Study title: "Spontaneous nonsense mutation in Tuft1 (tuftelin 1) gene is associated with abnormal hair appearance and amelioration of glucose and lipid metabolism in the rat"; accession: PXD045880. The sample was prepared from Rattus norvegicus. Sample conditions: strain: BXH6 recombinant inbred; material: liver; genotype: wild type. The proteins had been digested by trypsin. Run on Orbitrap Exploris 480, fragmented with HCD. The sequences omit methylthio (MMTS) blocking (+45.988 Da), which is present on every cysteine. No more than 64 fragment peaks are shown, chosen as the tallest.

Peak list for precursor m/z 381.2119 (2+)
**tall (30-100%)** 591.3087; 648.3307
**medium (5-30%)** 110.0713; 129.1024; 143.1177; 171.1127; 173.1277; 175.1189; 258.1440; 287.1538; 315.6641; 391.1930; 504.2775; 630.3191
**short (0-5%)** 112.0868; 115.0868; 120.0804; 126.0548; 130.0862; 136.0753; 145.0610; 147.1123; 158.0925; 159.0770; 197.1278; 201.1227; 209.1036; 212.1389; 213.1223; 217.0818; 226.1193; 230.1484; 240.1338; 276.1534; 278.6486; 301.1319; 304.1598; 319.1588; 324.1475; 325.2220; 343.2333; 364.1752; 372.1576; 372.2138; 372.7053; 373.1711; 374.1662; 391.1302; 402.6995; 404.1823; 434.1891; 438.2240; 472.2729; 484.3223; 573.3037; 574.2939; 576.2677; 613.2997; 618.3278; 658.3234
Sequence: LGSLSER (prob. 95%)
Modified residues: none
Formula: C31H56N10O12
Share of listed intensity explained: 79%
Bond coverage: 6 of 6
Residues the ladder does not order: none
Fragment assignments: 112.0868 (immonium R-NH3); 143.1177 (a2+); 145.0610 (int GS); 158.0925 (y1-NH3+); 171.1127 (b2+); 173.1277 (int SL-CO); 175.1189 (y1+); 201.1227 (int SL); 217.0818 (int SE); 230.1484 (a3+); 240.1338 (b3-H2O+); 258.1440 (b3+); 287.1538 (y5-H2O++); 304.1598 (y2+); 315.6641 (y6-H2O++); 374.1662 (y3-NH3+); 391.1930 (y3+); 504.2775 (y4+); 573.3037 (y5-H2O+); 591.3087 (y5+); 630.3191 (y6-H2O+); 648.3307 (y6+)